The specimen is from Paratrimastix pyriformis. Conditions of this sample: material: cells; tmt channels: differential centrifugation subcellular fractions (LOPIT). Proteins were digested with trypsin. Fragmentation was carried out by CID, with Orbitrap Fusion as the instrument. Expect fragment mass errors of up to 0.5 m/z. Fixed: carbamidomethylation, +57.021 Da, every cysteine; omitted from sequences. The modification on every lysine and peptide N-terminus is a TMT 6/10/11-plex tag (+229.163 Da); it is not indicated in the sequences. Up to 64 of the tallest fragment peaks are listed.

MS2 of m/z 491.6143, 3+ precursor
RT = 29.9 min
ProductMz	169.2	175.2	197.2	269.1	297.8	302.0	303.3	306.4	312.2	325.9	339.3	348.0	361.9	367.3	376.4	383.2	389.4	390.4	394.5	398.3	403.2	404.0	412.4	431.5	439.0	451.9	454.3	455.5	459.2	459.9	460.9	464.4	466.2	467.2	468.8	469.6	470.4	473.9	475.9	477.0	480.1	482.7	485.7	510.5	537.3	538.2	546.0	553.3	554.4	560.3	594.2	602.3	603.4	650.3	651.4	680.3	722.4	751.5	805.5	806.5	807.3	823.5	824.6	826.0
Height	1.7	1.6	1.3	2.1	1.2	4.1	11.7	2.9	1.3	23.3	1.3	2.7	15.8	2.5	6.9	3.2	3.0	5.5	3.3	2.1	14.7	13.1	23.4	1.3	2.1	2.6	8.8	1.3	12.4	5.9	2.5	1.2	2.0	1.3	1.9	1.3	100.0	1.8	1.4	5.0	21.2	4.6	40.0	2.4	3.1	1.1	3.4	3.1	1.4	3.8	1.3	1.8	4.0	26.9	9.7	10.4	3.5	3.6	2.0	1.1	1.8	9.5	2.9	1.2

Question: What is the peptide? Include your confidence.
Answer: HVAGQTPVAAHR
Match confidence: firm

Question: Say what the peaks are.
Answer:
| m/z | ion |
|---|---|
| 485.7 | prec-18(3+) |
| 650.3 | y6 |
| 412.4 | b6(2+) |
| 325.9 | y6(2+) |
| 361.9 | b5(2+) |
| 403.2 | b6-18(2+) |
| 651.4 | y6 isotope |
| 823.5 | b6 |
| 454.3 | y4 |
| 376.4 | y7(2+) |
| 751.5 | y7 |
| 722.4 | b5 |
| 546.0 | b9(2+) |
| 383.2 | y3 |
| 537.3 | b3 |
| 553.3 | y5 |
| 824.6 | b6 isotope |
| 367.3 | b1 |
| 510.5 | b8(2+) |
| 805.5 | b6-18 |
| 554.4 | y5 isotope |
| 538.2 | b3 isotope |
| 806.5 | b6-18 isotope |

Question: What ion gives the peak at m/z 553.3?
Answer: The signal at m/z 553.3 is annotated y5: the last 5 residues (VAAHR), charge 1+.